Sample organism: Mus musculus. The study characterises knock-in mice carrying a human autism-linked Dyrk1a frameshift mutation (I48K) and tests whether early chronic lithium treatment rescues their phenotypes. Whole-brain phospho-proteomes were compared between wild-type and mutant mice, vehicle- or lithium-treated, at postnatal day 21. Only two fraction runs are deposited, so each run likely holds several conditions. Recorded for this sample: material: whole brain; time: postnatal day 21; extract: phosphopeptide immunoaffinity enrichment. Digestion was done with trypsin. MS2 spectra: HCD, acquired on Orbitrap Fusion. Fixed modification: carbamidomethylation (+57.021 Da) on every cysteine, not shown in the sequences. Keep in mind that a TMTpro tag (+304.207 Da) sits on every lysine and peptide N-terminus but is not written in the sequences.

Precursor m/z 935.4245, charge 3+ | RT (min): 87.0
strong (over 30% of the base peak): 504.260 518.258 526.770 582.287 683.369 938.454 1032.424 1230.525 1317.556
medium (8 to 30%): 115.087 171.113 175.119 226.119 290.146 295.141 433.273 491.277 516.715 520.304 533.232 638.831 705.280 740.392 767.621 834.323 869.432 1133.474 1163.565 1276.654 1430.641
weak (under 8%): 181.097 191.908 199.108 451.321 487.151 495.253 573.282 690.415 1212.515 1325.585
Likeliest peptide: QSYGES[Phospho]PQLLSPTPTEGDQDDR - high, 99%
Modifications: phosphorylation on S6
Molecular formula: C108[13C]7H180N29[15N]2O48P
Theoretical neutral mass: 2803.2510 Da
Explained intensity: 61%
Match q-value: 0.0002
Stretches of unproven order: S6-P7, Q8-L9, P12-T13, P14-T15, G17-D18, Q19-D20
Identified fragments: 175.119 [y1], 290.146 [y2], 533.232 [y4], 705.280 [y6], 834.323 [y7], 1032.424 [y9], 516.715 [y9²⁺], 1230.525 [y11], 1317.556 [y12], 1430.641 [y13], 433.273 [b1], 520.304 [b2], 683.369 [b3], 740.392 [b4], 869.432 [b5], 1133.474 [b7], 1212.515 [y11-H2O], 938.454 [b6-H3PO4], 1163.565 [b8-H3PO4], 1276.654 [b9-H3PO4], 171.113 [int. PT-CO], 181.097 [int. PT-H2O], 199.108 [int. PT], 226.119 [int. PQ]